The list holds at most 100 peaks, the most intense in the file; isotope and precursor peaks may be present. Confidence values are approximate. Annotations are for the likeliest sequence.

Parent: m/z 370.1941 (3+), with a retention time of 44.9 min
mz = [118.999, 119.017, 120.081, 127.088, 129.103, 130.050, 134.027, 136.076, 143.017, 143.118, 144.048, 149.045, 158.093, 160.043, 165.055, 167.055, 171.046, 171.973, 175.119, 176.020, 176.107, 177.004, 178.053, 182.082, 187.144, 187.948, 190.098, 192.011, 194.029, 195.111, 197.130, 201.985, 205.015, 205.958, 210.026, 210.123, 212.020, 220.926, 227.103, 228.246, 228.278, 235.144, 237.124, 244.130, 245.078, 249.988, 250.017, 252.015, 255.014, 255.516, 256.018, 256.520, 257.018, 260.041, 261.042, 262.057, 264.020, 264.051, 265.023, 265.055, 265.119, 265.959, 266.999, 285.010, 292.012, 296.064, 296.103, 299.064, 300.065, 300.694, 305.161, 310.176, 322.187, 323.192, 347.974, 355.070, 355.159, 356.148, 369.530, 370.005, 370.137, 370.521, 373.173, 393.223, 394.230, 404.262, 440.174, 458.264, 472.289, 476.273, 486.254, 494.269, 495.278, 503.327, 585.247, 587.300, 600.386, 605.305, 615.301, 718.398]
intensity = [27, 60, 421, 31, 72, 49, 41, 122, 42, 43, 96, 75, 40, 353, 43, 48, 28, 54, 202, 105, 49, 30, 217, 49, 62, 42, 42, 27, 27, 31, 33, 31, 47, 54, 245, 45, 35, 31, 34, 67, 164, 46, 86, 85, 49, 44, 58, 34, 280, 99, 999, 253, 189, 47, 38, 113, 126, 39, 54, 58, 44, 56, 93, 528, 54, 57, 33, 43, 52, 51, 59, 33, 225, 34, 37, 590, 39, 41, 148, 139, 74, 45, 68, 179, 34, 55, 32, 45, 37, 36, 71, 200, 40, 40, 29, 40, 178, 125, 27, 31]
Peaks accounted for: 175.119 = y_1 +R, 322.187 = y_2 +F, 393.223 = y_3 +A, 494.269 = y_4 +T, 244.130 = b_2 +KD, 373.173 = b_3 +E, 486.254 = b_4 +L, 615.301 = b_5 +E, 158.093 = y_1-17, 305.161 = y_2-17, 605.305 = y_5-18, 718.398 = y_6-18, 227.103 = b_2-17, 355.159 = b_3-18, 356.148 = b_3-17, 458.264 = a_4, 587.300 = a_5, 120.081 = immonium F, 323.192 = y_2 13C, 394.230 = y_3 13C
Likeliest peptide: KDELETAFR (confidence 99%)
Elemental formula: C48H77N13O17; Calculated monoisotopic mass: 1107.5560 Da; Matched intensity: 21%; Backbone bonds with an ion: 7 of 8; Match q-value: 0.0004; Source protein: Fatty acid synthase (LOC112463257, A0A6J1QTV7); Protein positions: 1730-1738; Precursor neutral mass: 1107.560 Da; Residues whose order the peaks leave open: K1-D2

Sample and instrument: Taxon: Temnothorax nylanderi. The digest was prepared with trypsin. The measurements used Q Exactive HF as the mass spectrometer and HCD for fragmentation.